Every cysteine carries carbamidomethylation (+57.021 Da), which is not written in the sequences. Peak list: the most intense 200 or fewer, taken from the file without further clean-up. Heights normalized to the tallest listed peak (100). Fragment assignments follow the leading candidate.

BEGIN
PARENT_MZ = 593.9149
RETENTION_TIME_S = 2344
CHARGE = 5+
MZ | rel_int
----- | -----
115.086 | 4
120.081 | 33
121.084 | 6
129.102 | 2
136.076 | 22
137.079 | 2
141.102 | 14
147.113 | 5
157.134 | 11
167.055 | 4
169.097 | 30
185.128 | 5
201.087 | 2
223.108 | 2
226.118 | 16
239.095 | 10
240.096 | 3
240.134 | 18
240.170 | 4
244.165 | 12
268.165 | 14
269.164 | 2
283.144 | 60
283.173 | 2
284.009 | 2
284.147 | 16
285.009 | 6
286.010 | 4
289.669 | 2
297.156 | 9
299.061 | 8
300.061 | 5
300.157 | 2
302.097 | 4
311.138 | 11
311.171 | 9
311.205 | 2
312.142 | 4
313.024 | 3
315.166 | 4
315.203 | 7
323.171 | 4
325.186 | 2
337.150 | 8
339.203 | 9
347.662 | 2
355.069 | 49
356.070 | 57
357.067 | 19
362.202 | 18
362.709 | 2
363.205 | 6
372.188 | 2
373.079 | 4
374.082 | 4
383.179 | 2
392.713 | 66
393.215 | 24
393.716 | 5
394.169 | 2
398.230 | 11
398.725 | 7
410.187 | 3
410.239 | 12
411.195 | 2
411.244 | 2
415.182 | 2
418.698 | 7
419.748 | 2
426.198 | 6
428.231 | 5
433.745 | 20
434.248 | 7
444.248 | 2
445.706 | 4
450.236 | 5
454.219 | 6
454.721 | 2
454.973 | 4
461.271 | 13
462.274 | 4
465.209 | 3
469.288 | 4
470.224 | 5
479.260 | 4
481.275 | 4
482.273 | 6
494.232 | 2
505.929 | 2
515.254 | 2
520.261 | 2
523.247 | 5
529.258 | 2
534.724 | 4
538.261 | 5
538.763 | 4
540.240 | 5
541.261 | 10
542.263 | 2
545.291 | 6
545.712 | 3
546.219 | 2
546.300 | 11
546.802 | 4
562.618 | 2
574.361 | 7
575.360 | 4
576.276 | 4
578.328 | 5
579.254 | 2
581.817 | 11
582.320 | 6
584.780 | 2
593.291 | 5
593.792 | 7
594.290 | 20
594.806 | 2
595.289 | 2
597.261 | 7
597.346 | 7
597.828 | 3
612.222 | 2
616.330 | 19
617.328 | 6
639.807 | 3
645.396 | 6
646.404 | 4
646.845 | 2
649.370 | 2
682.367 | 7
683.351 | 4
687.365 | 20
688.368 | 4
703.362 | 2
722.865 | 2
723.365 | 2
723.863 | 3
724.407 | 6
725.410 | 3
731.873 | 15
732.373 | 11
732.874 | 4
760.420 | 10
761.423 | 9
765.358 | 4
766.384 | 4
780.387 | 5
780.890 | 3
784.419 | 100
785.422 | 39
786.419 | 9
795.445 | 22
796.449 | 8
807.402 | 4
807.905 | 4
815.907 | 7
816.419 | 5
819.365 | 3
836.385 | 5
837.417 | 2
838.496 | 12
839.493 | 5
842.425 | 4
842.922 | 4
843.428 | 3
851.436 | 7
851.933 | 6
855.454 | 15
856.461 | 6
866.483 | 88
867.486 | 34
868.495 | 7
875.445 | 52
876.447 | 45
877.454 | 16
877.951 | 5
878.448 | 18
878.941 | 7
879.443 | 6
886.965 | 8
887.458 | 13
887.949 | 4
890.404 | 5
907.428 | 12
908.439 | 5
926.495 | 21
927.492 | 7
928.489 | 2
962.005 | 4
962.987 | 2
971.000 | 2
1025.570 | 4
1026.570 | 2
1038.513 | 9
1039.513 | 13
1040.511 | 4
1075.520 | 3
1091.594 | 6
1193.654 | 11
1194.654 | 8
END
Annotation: {"147.113": "y1", "244.165": "y2", "315.203": "y3", "444.248": "y4", "545.291": "y5", "616.330": "y6", "687.365": "y7", "784.419": "y8", "392.713": "y8++", "855.454": "y9", "428.231": "y9++", "926.495": "y10", "1025.570": "y11", "1193.654": "y13", "185.128": "b2", "469.288": "b4", "724.407": "b7", "362.709": "b7++", "795.445": "b8", "398.230": "b8++", "866.483": "b9", "433.745": "b9++", "482.273": "b10++", "1091.594": "b11", "546.300": "b11++", "581.817": "b12++", "703.362": "b14++", "731.873": "b15++", "851.436": "b18++", "886.965": "b19++", "971.000": "b21++", "129.102": "y1-H2O", "300.157": "y6-NH3++", "722.865": "b15-H2O++", "807.402": "b17-NH3++", "842.425": "b18-H2O++", "878.448": "b19-NH3++", "962.005": "b21-H2O++", "157.134": "a2", "141.102": "int(AP-CO)", "169.097": "int(AP)", "201.087": "int(AE)", "226.118": "int(PQ)", "240.134": "int(AAP)", "268.165": "int(PAV)", "297.156": "int(APQ)", "311.171": "int(AAAP)", "339.203": "int(APAV)", "410.239": "int(PAVAA)", "426.198": "int(PQAE)", "470.224": "int(PAATE)", "479.260": "int(PAAAPA)", "540.240": "int(PQAEN)", "541.261": "int(PAATEA)", "597.261": "int(PQAENG)", "393.215": "y8++ 13C", "393.716": "y8++ 13C2", "411.244": "int(PAVAA) 13C", "434.248": "b9++ 13C", "542.263": "int(PAATEA) 13C", "546.802": "b11++ 13C", "582.320": "b12++ 13C", "617.328": "y6 13C", "688.368": "y7 13C", "723.365": "b15-H2O++ 13C", "725.410": "b7 13C", "732.373": "b15++ 13C", "732.874": "b15++ 13C2", "785.422": "y8 13C", "786.419": "y8 13C2", "796.449": "b8 13C", "807.905": "b17-NH3++ 13C", "842.922": "b18-H2O++ 13C", "843.428": "b18-H2O++ 13C2", "851.933": "b18++ 13C", "856.461": "y9 13C", "867.486": "b9 13C", "868.495": "b9 13C2", "878.941": "b19-NH3++ 13C", "879.443": "b19-NH3++ 13C2", "927.492": "y10 13C", "928.489": "y10 13C2", "1026.570": "y11 13C", "1194.654": "y13 13C"}
First choice: ALQRPSAAAPQAENGPAAAPAVAAPAATEAPK [0.99]
Modifications: none
Molecular formula: C128H209N39O42
Calculated mass: 2964.5417 Da
Explained intensity: 53%
Protein: Spliceosome associated factor 3, U4/U6 recycling protein (SART3, Q15020)
Organism: Homo sapiens
Neutral mass: 2964.538 Da
Order not fixed by the main ion series: A1-L2, Q3-R4, P5-A7, E13-N14, P16-A18, P20-A21

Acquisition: Origin (species): Homo sapiens. The protein sample was treated with trypsin for digestion. The spectra were recorded with HCD fragmentation.